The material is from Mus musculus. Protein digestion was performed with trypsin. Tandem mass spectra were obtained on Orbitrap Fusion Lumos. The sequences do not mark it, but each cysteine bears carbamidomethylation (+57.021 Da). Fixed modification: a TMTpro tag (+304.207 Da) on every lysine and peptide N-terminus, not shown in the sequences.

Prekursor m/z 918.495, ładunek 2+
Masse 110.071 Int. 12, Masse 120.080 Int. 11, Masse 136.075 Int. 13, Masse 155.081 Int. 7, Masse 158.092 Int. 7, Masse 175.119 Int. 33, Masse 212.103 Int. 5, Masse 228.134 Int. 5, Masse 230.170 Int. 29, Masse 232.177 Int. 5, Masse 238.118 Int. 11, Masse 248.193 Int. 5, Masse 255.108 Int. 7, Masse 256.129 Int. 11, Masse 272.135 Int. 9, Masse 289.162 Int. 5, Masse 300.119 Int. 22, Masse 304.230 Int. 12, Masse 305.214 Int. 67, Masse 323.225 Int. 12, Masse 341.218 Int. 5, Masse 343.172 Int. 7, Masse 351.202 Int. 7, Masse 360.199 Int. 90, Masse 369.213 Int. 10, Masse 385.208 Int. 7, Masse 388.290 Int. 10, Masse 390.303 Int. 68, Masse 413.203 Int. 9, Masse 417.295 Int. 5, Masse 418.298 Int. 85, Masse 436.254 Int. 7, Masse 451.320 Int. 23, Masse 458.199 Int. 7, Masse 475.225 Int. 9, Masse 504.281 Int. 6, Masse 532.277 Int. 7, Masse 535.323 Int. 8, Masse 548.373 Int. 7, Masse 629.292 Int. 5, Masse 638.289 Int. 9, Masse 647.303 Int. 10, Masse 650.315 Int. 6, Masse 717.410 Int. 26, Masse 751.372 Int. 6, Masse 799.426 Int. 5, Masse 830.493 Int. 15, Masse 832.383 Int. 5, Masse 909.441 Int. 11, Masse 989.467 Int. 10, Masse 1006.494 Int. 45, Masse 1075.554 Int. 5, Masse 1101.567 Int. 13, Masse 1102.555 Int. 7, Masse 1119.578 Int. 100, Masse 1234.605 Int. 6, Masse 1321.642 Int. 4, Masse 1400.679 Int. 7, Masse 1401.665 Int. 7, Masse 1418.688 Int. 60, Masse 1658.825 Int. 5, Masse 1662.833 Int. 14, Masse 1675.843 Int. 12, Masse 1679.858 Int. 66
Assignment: LPSDLPGTLYDANR
Conf.: very strong
Formula: C75[13C]7H131N19[15N]2O26 | Theoretical neutral mass: 1834.9750 Da | Intensity explained: 72% | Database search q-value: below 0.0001 | From protein: A disintegrin and metalloproteinase with thrombospondin motifs 1 (Adamts1, P97857) | Location: 474-487 | Species: Mus musculus | Precursor neutral mass: 1834.975 Da
Ions assigned:
Masse 110.071 Int. 12 n/a, Masse 120.080 Int. 11 n/a, Masse 136.075 Int. 13 imm(Y), Masse 155.081 Int. 7 int. PG, Masse 158.092 Int. 7 y_1-17, Masse 175.119 Int. 33 y_1, Masse 212.103 Int. 5 n/a, Masse 228.134 Int. 5 n/a, Masse 230.170 Int. 29 n/a, Masse 232.177 Int. 5 n/a, Masse 238.118 Int. 11 int. PGT-18, Masse 248.193 Int. 5 n/a, Masse 255.108 Int. 7 n/a, Masse 256.129 Int. 11 int. PGT, Masse 272.135 Int. 9 y_2-17, Masse 289.162 Int. 5 y_2, Masse 300.119 Int. 22 int. PSD, Masse 304.230 Int. 12 n/a, Masse 305.214 Int. 67 intact tag, Masse 323.225 Int. 12 n/a, Masse 341.218 Int. 5 n/a, Masse 343.172 Int. 7 y_3-17, Masse 351.202 Int. 7 n/a, Masse 360.199 Int. 90 y_3, Masse 369.213 Int. 10 int. LPGT, Masse 385.208 Int. 7 n/a, Masse 388.290 Int. 10 n/a, Masse 390.303 Int. 68 a_1, Masse 413.203 Int. 9 int. PSDL, Masse 417.295 Int. 5 n/a, Masse 418.298 Int. 85 b_1, Masse 436.254 Int. 7 n/a, Masse 451.320 Int. 23 n/a, Masse 458.199 Int. 7 y_4-17, Masse 475.225 Int. 9 y_4, Masse 504.281 Int. 6 n/a, Masse 532.277 Int. 7 int. PGTLY, Masse 535.323 Int. 8 n/a, Masse 548.373 Int. 7 n/a, Masse 629.292 Int. 5 n/a, Masse 638.289 Int. 9 y_5, Masse 647.303 Int. 10 int. PGTLYD, Masse 650.315 Int. 6 n/a, Masse 717.410 Int. 26 b_4, Masse 751.372 Int. 6 y_6, Masse 799.426 Int. 5 n/a, Masse 830.493 Int. 15 b_5, Masse 832.383 Int. 5 n/a, Masse 909.441 Int. 11 y_8, Masse 989.467 Int. 10 y_9-17, Masse 1006.494 Int. 45 y_9, Masse 1075.554 Int. 5 n/a, Masse 1101.567 Int. 13 y_10-18, Masse 1102.555 Int. 7 y_10-17, Masse 1119.578 Int. 100 y_10, Masse 1234.605 Int. 6 y_11, Masse 1321.642 Int. 4 y_12, Masse 1400.679 Int. 7 y_13-18, Masse 1401.665 Int. 7 y_13-17, Masse 1418.688 Int. 60 y_13, Masse 1658.825 Int. 5 n/a, Masse 1662.833 Int. 14 n/a, Masse 1675.843 Int. 12 n/a, Masse 1679.858 Int. 66 n/a